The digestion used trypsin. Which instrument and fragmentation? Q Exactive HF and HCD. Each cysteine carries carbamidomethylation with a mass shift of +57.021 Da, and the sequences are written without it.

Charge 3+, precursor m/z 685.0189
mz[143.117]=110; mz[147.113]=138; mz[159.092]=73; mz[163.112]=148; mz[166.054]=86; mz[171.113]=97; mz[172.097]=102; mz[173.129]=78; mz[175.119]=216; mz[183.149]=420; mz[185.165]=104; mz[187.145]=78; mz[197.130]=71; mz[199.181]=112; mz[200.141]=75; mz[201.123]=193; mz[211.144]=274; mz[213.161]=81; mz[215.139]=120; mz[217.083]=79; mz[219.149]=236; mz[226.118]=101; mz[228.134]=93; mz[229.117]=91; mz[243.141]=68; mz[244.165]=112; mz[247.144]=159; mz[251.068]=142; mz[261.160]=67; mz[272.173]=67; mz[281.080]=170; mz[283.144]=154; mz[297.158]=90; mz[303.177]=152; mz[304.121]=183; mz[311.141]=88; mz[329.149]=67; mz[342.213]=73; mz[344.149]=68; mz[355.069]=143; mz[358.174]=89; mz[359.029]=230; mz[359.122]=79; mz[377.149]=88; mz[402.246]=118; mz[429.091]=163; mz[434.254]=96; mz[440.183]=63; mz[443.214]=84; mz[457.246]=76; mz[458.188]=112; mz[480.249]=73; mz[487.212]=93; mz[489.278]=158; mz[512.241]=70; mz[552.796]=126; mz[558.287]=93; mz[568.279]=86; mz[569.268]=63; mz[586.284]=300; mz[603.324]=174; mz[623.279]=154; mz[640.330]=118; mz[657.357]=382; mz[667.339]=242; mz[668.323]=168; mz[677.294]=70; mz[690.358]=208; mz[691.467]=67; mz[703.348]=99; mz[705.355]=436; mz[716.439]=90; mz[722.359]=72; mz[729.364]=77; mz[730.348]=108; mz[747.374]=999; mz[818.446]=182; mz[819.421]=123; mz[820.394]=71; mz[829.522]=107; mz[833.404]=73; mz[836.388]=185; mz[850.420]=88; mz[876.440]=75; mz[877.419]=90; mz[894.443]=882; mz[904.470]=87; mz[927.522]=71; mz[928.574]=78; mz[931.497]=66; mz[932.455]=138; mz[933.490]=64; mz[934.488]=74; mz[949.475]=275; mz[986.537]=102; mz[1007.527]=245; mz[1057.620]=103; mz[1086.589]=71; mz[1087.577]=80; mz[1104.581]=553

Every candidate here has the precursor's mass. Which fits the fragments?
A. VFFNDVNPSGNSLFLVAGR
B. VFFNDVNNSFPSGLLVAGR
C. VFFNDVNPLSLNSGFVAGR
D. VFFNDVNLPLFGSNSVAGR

D, which is VFFNDVNLPLFGSNSVAGR. Match counts for b and y ions: 7 for A, 7 for B, 8 for C and 16 for D.

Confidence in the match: 0.99
Peak annotations:
y1 175.119
y3 303.177
y4 402.246
y5 489.278
y6 603.324
y7 690.358
y8 747.374
y9 894.443
y10 1007.527
y11 1104.581
y11^2 552.796
b2 247.144
b5 623.279
b6 722.359
b7 836.388
b8 949.475
y8-H2O 729.364
y8-NH3 730.348
y9-H2O 876.440
y9-NH3 877.419
y13-H2O^2 657.357
b8-NH3 932.455
a2 219.149
internal VA-CO 143.117
internal VA 171.113
internal LP-CO 183.149
internal NL-CO 200.141
internal LP 211.144
internal NL 228.134
internal LF 261.160
internal NDV 329.149
internal FND 377.149